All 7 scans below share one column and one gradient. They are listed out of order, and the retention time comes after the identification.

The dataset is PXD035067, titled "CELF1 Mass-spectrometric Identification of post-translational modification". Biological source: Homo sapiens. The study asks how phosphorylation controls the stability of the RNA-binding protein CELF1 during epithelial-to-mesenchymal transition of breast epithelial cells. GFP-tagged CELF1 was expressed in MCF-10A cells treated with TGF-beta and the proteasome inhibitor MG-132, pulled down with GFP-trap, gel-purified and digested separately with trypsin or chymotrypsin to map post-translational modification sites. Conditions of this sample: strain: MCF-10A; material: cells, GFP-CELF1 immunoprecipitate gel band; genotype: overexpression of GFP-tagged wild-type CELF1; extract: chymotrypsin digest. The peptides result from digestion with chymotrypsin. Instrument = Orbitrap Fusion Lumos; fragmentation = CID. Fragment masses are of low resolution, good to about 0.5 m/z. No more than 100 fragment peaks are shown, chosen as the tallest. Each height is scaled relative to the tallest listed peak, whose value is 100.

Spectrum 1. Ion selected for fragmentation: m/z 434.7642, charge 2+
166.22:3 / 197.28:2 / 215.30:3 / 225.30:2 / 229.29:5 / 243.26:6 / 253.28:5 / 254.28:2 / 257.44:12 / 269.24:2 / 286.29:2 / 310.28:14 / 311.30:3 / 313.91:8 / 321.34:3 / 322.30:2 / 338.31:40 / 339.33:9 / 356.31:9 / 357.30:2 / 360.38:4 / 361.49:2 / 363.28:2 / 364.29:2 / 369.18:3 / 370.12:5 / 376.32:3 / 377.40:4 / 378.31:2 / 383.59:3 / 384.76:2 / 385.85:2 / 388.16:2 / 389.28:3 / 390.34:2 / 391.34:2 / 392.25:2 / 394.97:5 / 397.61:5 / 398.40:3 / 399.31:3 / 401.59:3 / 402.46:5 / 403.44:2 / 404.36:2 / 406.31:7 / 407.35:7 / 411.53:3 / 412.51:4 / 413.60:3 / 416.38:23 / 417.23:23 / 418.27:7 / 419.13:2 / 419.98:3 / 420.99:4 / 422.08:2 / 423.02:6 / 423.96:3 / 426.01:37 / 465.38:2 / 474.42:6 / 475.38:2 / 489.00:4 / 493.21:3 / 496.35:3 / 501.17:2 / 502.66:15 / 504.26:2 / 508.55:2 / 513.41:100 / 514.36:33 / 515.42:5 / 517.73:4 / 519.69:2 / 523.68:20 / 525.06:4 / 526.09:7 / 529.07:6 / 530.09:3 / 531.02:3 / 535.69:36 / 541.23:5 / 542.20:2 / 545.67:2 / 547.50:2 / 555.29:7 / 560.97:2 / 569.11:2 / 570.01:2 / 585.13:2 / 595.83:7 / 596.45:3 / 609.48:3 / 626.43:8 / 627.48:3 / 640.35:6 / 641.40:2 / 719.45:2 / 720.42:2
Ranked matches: {"EIIPRQL": "near certain, 99%"}
Fragment annotation:
* 215.30 = a2
* 257.44 = y4++
* 313.91 = y5++
* 338.31 = b3-H2O
* 356.31 = b3
* 357.30 = b3 isotope
* 399.31 = y3-NH3
* 416.38 = y3
* 426.01 = p-H2O++
* 496.35 = y4-NH3
* 513.41 = y4
* 514.36 = y4 isotope
* 626.43 = y5
* 627.48 = y5 isotope
tR = 22.2 min

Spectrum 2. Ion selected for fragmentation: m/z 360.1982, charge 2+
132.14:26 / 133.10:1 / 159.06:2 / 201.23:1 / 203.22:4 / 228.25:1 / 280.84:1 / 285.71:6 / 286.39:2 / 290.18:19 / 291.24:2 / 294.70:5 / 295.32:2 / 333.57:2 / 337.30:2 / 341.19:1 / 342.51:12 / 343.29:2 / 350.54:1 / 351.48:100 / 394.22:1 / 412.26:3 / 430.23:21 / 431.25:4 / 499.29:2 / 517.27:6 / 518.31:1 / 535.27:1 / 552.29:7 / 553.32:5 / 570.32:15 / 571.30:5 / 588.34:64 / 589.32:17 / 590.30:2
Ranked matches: {"LSTQSAL": "near certain, 99%"}
Fragment annotation:
* 132.14 = y1
* 203.22 = y2
* 290.18 = y3
* 351.48 = p-H2O++
* 412.26 = b4-H2O
* 430.23 = b4
* 431.25 = b4 isotope
* 499.29 = b5-H2O
* 517.27 = b5
* 518.31 = b5 isotope
* 570.32 = b6-H2O
* 588.34 = b6
tR = 15.3 min

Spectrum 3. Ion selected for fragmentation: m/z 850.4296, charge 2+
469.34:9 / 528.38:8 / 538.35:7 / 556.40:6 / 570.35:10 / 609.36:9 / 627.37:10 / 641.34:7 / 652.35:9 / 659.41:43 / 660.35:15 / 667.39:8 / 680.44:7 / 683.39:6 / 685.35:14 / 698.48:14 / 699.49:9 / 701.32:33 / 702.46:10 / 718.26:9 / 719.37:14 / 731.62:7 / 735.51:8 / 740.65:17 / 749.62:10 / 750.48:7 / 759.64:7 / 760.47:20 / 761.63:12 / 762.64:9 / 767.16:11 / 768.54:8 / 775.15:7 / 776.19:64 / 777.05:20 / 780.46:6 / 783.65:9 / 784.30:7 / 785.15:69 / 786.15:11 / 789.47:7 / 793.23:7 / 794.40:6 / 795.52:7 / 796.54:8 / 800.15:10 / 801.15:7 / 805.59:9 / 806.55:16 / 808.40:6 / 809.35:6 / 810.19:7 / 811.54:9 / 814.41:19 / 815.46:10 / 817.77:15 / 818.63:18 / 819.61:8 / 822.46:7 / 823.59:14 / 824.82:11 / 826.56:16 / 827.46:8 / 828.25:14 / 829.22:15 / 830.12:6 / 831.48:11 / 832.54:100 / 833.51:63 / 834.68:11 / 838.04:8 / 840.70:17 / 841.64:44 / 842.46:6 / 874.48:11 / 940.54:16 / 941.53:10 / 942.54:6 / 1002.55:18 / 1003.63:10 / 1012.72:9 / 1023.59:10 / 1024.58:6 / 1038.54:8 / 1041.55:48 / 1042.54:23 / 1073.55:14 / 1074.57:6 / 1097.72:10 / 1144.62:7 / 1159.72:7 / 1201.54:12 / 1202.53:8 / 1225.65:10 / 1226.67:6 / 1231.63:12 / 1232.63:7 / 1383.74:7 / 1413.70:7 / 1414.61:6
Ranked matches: {"ALAAAASAAQNTPSGTNAL": "near certain, 99%"}
Fragment annotation:
* 469.34 = b6
* 528.38 = a7
* 538.35 = b7-H2O
* 556.40 = b7
* 609.36 = b8-H2O
* 627.37 = b8
* 641.34 = y7-H2O
* 659.41 = y7
* 660.35 = y7 isotope
* 680.44 = b9-H2O
* 698.48 = b9
* 760.47 = y8
* 761.63 = y8 isotope
* 808.40 = b10-H2O
* 826.56 = b10
* 827.46 = b10 isotope
* 841.64 = p-H2O++
* 874.48 = y9
* 940.54 = b11
* 941.53 = b11 isotope
* 1002.55 = y10
* 1003.63 = y10 isotope
* 1023.59 = b12-H2O
* 1041.55 = b12
* 1042.54 = b12 isotope
* 1073.55 = y11
* 1074.57 = y11 isotope
* 1144.62 = y12
* 1225.65 = b14
* 1226.67 = b14 isotope
* 1231.63 = y13
* 1232.63 = y13 isotope
* 1383.74 = b16
tR = 24.7 min

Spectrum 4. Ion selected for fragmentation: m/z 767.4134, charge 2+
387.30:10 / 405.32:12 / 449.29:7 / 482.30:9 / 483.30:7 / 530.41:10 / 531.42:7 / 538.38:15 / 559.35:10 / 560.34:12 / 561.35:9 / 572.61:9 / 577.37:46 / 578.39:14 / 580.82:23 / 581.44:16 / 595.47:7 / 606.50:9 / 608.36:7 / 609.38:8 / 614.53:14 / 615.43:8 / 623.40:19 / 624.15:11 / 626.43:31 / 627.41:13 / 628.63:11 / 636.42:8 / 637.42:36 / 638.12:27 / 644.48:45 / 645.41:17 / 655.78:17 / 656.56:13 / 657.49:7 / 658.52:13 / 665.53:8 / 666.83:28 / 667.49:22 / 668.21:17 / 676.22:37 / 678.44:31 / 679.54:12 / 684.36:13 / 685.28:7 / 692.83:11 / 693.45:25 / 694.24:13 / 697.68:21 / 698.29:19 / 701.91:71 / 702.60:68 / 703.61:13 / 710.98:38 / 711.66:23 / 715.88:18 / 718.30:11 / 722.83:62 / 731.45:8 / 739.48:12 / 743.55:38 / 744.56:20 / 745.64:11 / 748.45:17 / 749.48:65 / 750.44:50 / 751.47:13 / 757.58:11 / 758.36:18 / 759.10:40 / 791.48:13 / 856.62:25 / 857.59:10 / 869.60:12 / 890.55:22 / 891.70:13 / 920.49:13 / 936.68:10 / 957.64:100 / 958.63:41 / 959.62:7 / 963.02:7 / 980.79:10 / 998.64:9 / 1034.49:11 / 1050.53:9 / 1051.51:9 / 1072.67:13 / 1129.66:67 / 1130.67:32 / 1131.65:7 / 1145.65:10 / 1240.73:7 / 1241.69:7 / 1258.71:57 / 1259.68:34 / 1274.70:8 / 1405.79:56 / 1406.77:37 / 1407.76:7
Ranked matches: {"KFEGDTLVNRIEL": "near certain, 99%"}
Fragment annotation:
* 387.30 = b3-H2O
* 405.32 = b3
* 530.41 = y4
* 559.35 = b5-H2O
* 560.34 = b5-NH3
* 577.37 = b5
* 578.39 = b5 isotope
* 637.42 = b11++
* 644.48 = y5
* 645.41 = y5 isotope
* 678.44 = b6
* 679.54 = b6 isotope
* 701.91 = b12++
* 743.55 = y6
* 744.56 = y6 isotope
* 758.36 = p-H2O++
* 791.48 = b7
* 856.62 = y7
* 857.59 = y7 isotope
* 890.55 = b8
* 891.70 = b8 isotope
* 957.64 = y8
* 958.63 = y8 isotope
* 1072.67 = y9
* 1129.66 = y10
* 1130.67 = y10 isotope
* 1240.73 = y11-H2O
* 1258.71 = y11
* 1259.68 = y11 isotope
* 1405.79 = y12
* 1406.77 = y12 isotope
tR = 30.6 min

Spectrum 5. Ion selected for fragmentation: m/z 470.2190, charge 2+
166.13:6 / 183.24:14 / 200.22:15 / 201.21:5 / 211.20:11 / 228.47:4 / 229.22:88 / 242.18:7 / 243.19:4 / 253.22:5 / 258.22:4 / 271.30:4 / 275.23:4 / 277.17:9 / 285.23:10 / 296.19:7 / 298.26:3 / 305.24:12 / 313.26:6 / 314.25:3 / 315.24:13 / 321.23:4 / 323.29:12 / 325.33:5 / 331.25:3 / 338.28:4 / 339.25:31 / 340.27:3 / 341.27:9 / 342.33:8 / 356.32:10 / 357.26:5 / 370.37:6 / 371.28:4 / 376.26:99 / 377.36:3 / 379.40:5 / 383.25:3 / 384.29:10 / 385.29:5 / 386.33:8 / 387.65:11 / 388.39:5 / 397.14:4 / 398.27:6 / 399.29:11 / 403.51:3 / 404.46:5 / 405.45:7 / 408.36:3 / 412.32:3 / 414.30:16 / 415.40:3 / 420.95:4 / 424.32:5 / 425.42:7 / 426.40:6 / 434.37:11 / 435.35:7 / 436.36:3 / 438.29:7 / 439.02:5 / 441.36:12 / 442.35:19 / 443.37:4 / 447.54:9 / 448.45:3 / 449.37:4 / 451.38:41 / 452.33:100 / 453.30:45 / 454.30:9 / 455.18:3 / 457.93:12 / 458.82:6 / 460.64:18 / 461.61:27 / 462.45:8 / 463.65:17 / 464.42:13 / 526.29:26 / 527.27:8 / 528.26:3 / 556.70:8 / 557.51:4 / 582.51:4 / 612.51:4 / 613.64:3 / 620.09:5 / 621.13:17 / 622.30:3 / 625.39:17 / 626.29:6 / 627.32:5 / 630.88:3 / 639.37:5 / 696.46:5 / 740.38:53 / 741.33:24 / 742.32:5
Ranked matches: {"AQDVGRM(ox)F": "near certain, 99%"}
Fragment annotation:
* 166.13 = y1
* 183.24 = b2-NH3
* 200.22 = b2
* 298.26 = b3-NH3
* 315.24 = b3
* 414.30 = b4
* 415.40 = b4 isotope
* 451.38 = y3-H2O
* 526.29 = y4
* 527.27 = y4 isotope
* 625.39 = y5
* 626.29 = y5 isotope
* 740.38 = y6
* 741.33 = y6 isotope
tR = 11.5 min

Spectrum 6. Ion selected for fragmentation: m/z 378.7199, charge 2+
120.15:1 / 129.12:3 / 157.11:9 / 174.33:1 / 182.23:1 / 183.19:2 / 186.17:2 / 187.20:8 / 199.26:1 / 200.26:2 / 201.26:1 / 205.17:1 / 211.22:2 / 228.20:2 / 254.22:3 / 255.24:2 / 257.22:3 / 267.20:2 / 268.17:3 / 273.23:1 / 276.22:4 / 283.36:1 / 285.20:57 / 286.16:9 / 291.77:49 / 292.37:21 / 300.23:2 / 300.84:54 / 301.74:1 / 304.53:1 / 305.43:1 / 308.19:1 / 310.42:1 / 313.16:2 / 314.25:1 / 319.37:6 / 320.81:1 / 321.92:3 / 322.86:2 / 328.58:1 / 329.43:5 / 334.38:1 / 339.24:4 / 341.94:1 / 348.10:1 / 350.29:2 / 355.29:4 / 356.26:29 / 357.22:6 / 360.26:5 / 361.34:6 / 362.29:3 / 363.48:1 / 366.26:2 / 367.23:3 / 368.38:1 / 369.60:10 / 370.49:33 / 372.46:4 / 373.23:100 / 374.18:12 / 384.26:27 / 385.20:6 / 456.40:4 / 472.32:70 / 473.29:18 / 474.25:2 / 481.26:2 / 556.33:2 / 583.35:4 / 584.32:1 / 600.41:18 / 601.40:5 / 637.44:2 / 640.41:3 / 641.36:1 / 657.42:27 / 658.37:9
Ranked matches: {"VGQVPRT": "near certain, 99%"}
Fragment annotation:
* 129.12 = a2
* 157.11 = b2
* 257.22 = a3
* 267.20 = b3-H2O
* 268.17 = b3-NH3
* 276.22 = y2
* 285.20 = b3
* 300.84 = y5++
* 355.29 = y3-H2O
* 356.26 = y3-NH3 or a4
* 367.23 = b4-NH3
* 369.60 = p-H2O++
* 373.23 = y3
* 374.18 = y3 isotope
* 384.26 = b4
* 385.20 = b4 isotope
* 472.32 = y4
* 473.29 = y4 isotope
* 583.35 = y5-NH3
* 584.32 = y5-NH3 isotope
* 600.41 = y5
* 601.40 = y5 isotope
* 637.44 = b6
* 640.41 = y6-NH3
* 641.36 = y6-NH3 isotope
* 657.42 = y6
* 658.37 = y6 isotope
tR = 7.8 min

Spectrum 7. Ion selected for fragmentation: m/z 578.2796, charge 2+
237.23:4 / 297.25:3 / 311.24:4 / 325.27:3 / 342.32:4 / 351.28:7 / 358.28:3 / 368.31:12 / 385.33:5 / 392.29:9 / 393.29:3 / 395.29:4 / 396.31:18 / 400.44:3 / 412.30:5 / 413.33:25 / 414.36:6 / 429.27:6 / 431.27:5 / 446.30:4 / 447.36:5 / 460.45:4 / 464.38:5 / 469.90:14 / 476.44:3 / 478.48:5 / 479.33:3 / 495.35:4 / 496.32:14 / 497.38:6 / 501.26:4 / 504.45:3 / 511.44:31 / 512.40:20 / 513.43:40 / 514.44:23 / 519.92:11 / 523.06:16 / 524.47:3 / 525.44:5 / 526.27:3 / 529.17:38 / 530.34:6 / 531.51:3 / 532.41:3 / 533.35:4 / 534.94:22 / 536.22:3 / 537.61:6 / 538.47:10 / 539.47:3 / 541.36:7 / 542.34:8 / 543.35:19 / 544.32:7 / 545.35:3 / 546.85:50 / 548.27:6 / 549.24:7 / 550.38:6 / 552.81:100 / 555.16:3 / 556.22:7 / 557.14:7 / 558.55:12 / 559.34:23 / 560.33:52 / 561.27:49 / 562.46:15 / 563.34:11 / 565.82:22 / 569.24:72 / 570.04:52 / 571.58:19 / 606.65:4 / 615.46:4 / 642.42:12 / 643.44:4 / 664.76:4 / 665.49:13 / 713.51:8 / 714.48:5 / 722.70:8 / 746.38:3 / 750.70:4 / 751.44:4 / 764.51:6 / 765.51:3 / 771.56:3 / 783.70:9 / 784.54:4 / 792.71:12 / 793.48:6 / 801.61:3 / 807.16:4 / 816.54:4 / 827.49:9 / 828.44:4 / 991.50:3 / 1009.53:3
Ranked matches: {"EAQNALHNMK": "near certain, 99%"}
Fragment annotation:
* 311.24 = b3-H2O
* 392.29 = y3
* 393.29 = y3 isotope
* 496.32 = b5-H2O or b9-H2O++
* 511.44 = y4-H2O
* 529.17 = y4
* 530.34 = y4 isotope
* 569.24 = p-H2O++
* 642.42 = y5
* 643.44 = y5 isotope
* 713.51 = y6
* 714.48 = y6 isotope
* 746.38 = b7-H2O
* 764.51 = b7
* 765.51 = b7 isotope
* 827.49 = y7
* 828.44 = y7 isotope
* 991.50 = b9-H2O
tR = 7.5 min